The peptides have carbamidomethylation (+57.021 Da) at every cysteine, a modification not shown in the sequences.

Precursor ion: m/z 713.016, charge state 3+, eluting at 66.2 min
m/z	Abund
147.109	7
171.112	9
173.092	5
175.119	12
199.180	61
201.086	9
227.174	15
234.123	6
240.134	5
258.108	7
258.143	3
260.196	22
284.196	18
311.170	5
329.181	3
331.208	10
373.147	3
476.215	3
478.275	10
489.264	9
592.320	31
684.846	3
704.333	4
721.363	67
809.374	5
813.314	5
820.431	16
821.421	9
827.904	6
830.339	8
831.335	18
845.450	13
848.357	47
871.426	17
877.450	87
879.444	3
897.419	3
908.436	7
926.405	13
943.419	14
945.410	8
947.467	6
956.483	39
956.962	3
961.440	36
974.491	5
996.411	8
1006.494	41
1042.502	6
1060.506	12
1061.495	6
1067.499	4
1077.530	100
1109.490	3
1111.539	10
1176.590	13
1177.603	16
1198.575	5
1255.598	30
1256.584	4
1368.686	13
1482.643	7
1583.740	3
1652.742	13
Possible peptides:
1) GTGLM(+15.99)SGNNLVAEGVENFGVR - very high
PTMs: oxidation on M5
Molecular formula: C89H145N27O32S
Theoretical neutral mass: 2136.0270 Da
Intensity explained: 58%
Bond coverage: 13 of 20
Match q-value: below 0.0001
Observed mass: 2136.026 Da
Residues the ladder does not order: G1-L4, S6-N9, G19-V20
Assignments: 171.112 [internal GL], 173.092 [internal AE-CO], 175.119 [y1], 201.086 [internal AE], 258.108 [internal AEG], 311.170 [b4-H2O], 329.181 [b4], 331.208 [y3], 373.147 [internal SGNN], 476.215 [b5], 478.275 [y4], 592.320 [y5], 704.333 [y6-NH3], 721.363 [y6], 820.431 [y7], 830.339 [b9-H2O], 831.335 [b9-NH3], 848.357 [b9], 877.450 [y8], 961.440 [b10], 1006.494 [y9], 1042.502 [b11-H2O], 1060.506 [b11], 1077.530 [y10], 1176.590 [y11], 1177.603 [y11 13C]
Looks chimeric with: LIGLSANTLGSHEGWINDIK, charge 3, m/z 713.38; its peaks: 227.174 [b2], 260.196 [y2], 284.196 [b3], 489.264 [y4], 845.450 [y7], 974.491 [y8], 1198.575 [y10], 1255.598 [y11], 1368.686 [y12]

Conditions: The sample derives from Sordaria macrospora. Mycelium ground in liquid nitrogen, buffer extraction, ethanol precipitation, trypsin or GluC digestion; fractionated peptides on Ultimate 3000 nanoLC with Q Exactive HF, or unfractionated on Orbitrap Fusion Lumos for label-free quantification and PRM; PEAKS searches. Recorded for this sample: strain: R19027 (wild type); genotype: wild type; genome: PRJNA391581; material: mycelium; time: 7 days; medium: BMM liquid medium; method: trypsin digestion, pH 8. Peptides were produced with trypsin as the protease.